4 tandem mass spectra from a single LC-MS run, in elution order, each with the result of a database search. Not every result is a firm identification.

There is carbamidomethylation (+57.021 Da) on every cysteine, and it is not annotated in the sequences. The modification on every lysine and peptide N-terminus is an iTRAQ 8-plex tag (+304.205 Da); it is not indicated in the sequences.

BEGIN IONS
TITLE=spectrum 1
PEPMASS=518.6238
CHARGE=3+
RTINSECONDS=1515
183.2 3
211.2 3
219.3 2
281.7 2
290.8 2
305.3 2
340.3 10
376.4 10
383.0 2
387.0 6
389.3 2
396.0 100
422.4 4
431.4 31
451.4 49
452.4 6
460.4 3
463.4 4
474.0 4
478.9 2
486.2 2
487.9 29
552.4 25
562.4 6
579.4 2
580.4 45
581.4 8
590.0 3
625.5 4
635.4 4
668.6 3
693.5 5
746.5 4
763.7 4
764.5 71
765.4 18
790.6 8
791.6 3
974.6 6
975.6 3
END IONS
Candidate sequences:
- ASN[+0.9840]GEPLEK	95%
Explained peaks: 451.4 -> y1 | 580.4 -> y2 | 290.8 -> y2 2+ | 693.5 -> y3 | 790.6 -> y4 | 396.0 -> y4 2+ | 460.4 -> y5 2+ | 590.0 -> y8 2+ | 376.4 -> b1 | 463.4 -> b2 | 635.4 -> b4 | 764.5 -> b5 | 431.4 -> b6 2+ | 974.6 -> b7 | 487.9 -> b7 2+ | 552.4 -> b8 2+ | 562.4 -> y2-H2O | 746.5 -> b5-H2O | 422.4 -> b6-H2O 2+ | 452.4 -> y1 M+1 | 581.4 -> y2 M+1 | 765.4 -> b5 M+1 | 791.6 -> y4 M+1 | 975.6 -> b7 M+1

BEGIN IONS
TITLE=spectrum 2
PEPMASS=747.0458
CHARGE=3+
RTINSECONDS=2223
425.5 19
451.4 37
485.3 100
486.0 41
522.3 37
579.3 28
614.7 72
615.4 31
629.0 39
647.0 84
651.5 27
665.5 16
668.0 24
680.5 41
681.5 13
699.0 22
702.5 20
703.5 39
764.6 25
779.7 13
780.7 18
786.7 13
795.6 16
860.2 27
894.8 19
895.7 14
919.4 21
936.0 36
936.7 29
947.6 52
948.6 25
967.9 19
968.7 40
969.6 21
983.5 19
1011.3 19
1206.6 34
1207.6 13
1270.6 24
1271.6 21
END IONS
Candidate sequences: no reliable match

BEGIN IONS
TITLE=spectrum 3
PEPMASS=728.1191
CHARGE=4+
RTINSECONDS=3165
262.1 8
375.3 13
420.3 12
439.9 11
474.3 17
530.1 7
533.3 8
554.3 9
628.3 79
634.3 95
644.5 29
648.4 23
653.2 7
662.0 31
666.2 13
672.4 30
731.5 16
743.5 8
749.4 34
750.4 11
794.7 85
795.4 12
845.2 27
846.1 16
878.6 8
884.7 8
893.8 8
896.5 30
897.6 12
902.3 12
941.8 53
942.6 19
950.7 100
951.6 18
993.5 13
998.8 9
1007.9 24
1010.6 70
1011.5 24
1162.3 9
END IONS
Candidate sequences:
- DLDTFNPNTPEW[+31.9898]REDVGLVVTR	80%
Explained peaks: 375.3 -> y3 | 474.3 -> y4 | 644.5 -> y6 | 743.5 -> y7 | 794.7 -> y13 2+ | 530.1 -> y13 3+ | 845.2 -> y14 2+ | 902.3 -> y15 2+ | 950.7 -> y16 2+ | 634.3 -> y16 3+ | 1007.9 -> y17 2+ | 420.3 -> b1 | 533.3 -> b2 | 648.4 -> b3 | 749.4 -> b4 | 896.5 -> b5 | 1010.6 -> b6 | 554.3 -> b7 2+ | 662.0 -> b9 2+ | 1162.3 -> b17 2+ | 893.8 -> y15-NH3 2+ | 941.8 -> y16-H2O 2+ | 731.5 -> b4-H2O | 993.5 -> b6-NH3 | 672.4 -> y17 3+ or y11-H2O 2+ | 750.4 -> b4 M+1 | 897.6 -> b5 M+1 | 1011.5 -> b6 M+1

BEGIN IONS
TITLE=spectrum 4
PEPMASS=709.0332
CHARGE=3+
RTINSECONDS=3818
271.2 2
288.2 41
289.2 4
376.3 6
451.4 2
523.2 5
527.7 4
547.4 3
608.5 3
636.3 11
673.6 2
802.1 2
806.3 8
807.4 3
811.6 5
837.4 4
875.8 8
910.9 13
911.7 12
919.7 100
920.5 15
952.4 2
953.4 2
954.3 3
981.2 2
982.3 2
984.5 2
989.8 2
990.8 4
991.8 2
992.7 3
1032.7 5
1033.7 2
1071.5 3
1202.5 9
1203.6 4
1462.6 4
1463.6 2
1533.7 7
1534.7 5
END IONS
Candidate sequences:
- AFIPAIDSFGFETDLR + a sodium ion in place of a proton (+21.982 Da) (site open)	40%
Explained peaks: 288.2 -> y2 | 837.4 -> y7 | 984.5 -> y8 | 1071.5 -> y9 | 802.1 -> y14 2+ | 875.8 -> y15 2+ | 376.3 -> b1 | 523.2 -> b2 | 673.6 -> b10 2+ | 811.6 -> b12 2+ | 919.7 -> b14 2+ | 608.5 -> a3 | 910.9 -> b14-H2O 2+ or b14-NH3 2+

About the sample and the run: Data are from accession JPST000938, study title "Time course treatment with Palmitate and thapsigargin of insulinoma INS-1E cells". The biological source of the sample is Rattus rattus. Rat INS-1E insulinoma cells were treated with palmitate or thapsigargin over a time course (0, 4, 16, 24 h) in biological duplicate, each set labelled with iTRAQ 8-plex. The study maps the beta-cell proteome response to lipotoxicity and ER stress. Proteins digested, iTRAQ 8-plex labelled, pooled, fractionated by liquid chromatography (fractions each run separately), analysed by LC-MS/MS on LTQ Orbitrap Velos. Sample conditions: material: INS-1E insulinoma cells; strain: INS-1E. Proteolysis: trypsin. Run on LTQ Orbitrap Velos, fragmented with CID. Fragments were measured at unit resolution, so match them within 0.5 m/z.